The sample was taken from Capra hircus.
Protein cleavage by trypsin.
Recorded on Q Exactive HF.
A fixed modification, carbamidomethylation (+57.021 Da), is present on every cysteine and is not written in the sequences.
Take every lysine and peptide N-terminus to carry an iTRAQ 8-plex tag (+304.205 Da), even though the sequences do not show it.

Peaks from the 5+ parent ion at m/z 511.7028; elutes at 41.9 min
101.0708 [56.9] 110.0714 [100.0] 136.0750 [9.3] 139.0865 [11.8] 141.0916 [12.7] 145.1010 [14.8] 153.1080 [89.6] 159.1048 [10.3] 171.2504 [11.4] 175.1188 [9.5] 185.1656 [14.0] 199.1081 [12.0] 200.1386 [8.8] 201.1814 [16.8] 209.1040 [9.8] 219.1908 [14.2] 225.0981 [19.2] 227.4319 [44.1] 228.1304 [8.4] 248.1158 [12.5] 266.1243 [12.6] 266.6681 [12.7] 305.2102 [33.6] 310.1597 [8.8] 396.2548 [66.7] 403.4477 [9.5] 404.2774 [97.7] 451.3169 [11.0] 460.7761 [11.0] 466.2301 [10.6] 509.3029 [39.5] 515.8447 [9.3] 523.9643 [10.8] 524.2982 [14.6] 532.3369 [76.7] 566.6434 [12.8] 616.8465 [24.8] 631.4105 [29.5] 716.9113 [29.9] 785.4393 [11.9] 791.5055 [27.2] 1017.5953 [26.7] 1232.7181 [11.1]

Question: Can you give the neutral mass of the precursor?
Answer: In daltons, 2553.478, from (m/z − 1.00728) × 5.

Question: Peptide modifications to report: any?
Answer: Negative.

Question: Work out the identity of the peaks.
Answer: 175.1188 = y1 +R | 791.5055 = y4 +PSK | 396.2548 = y4^2 | 460.7761 = y5^2 +E | 1017.5953 = y6 +P | 509.3029 = y6^2 | 616.8465 = y8^2 +SQ | 716.9113 = y10^2 +SL | 785.4393 = y11^2 +H | 523.9643 = y11^3 | 566.6434 = y13^3 +GA | 404.2774 = b1 +V | 532.3369 = b2 +Q | 631.4105 = b3 +V | 209.1040 = int. AH | 225.0981 = int. HS | 266.1243 = int. GAH | 101.0708 = imm. Q | 110.0714 = imm. H | 305.2102 = intact tag | 524.2982 = y11^3 iso1

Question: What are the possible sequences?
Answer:
1. VQVLLGAHSLSQPEPSKR	almost certain

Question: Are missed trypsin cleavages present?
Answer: 1 missed: after K17.

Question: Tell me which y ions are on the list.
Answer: y1, y4, y5, y6, y8, y10, y11 and y13.

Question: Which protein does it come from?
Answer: Complement factor D (CFD, A0A452F6V7), residues 77 to 94.

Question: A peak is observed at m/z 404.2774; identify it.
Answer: Ion: b1. m/z: 404.2774. Corresponds to the first residue (V), charge 1+.